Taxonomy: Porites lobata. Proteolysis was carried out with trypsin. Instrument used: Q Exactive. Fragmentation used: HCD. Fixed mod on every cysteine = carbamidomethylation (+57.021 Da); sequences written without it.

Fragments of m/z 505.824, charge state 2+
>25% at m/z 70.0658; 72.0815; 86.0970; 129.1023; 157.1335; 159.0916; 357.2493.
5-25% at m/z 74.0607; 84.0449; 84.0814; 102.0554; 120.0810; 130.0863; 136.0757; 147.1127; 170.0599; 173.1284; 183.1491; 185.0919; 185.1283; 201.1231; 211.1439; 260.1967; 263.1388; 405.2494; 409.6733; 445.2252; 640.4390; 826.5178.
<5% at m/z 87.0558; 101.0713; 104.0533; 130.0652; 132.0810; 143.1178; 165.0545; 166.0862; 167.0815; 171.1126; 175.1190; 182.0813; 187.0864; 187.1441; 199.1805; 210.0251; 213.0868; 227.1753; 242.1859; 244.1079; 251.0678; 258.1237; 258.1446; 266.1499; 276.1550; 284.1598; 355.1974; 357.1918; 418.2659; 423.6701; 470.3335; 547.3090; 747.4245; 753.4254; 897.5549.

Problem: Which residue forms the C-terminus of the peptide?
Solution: That is lysine (K).

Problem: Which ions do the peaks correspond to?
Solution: 147.1127: y1 | 260.1967: y2 | 357.2493: y3 | 470.3335: y4 | 640.4390: y6 | 826.5178: y7 | 897.5549: y8 | 185.1283: b2 | 129.1023: y1-H2O | 130.0863: y1-NH3 | 242.1859: y2-H2O | 405.2494: y7-NH3²⁺ | 157.1335: a2 | 143.1178: GL-CO internal | 171.1126: GL internal | 183.1491: IP-CO internal | 199.1805: LI-CO internal | 211.1439: IP internal | 227.1753: LI internal | 244.1079: WG internal | 258.1237: AW internal | 357.1918: WGL internal | 70.0658: imm. P | 84.0814: imm. K-NH3 | 86.0970: imm. L/I | 159.0916: imm. W

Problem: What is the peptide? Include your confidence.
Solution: IAWGLIPIK
Confidence: secure, 99%

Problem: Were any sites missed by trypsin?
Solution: Count: 0.